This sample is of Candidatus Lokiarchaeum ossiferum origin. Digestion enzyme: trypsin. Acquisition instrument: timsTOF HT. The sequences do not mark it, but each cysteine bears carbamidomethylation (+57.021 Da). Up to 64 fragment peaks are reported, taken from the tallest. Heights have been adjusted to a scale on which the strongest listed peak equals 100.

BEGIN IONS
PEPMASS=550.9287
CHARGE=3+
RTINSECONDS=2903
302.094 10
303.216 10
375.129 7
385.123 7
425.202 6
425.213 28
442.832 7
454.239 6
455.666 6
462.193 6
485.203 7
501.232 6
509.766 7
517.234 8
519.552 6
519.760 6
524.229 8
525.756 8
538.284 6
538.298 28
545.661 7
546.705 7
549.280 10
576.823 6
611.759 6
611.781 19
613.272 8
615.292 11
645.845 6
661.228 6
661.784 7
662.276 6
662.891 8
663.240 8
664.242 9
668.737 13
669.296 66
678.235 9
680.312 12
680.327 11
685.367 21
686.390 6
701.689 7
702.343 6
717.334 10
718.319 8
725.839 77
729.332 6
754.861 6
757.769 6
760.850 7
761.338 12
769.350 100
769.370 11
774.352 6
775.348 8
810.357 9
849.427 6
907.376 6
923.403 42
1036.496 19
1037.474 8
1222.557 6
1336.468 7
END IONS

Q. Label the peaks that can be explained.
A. y2 +RK 303.216; y4 +MD 549.280; y5 +M 680.327; y7 +NE 923.403; y8 +I 1036.496; y10 +GE 1222.557; y10(2+) 611.781; y11(2+) +D 669.296; y12(2+) +L 725.839; y13(2+) +S 769.350; b6 615.292; y12-NH3(2+) 717.334; y13-NH3(2+) 760.850

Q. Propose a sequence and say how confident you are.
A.
* LSLDGEINEMMDRK (confidence 99%)

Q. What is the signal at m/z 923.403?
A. The ion y7 accounts for m/z 923.403: the last 7 residues (NEMMDRK), charge 1+.

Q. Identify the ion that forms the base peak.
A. You are looking at y13(2+) at m/z 769.350, which corresponds to the last 13 residues (SLDGEINEMMDRK), charge 2+.

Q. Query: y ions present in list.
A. y2, y4, y5, y7, y8, y10, y11, y12 and y13.